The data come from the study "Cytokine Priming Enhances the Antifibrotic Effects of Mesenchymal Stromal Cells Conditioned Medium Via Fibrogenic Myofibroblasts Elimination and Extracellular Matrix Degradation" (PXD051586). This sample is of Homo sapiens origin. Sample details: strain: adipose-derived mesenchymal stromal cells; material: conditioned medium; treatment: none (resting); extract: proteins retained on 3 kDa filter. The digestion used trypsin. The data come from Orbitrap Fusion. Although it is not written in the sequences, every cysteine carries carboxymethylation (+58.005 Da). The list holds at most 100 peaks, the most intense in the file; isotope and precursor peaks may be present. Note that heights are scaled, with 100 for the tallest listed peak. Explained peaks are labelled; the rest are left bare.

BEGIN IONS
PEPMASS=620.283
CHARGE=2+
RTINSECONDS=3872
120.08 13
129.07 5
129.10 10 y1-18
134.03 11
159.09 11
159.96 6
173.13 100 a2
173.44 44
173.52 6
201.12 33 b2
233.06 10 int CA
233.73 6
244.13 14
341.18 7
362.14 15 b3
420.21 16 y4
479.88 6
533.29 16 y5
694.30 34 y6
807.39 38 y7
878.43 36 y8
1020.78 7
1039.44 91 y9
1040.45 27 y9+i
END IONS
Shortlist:
1) SLCALCIGSEK - confident, 99%
Modified residues: only the fixed ones; Formula: C50H86N12O20S2; Theoretical neutral mass: 1238.5523 Da; Intensity explained: 76%; Backbone bonds with an ion: 6 of 10; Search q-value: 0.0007; Protein's organism: Bos taurus; Observed mass: 1238.551 Da; Cleavage: one end was not made by the enzyme; Order taken from the database: S1-L2, G8-K11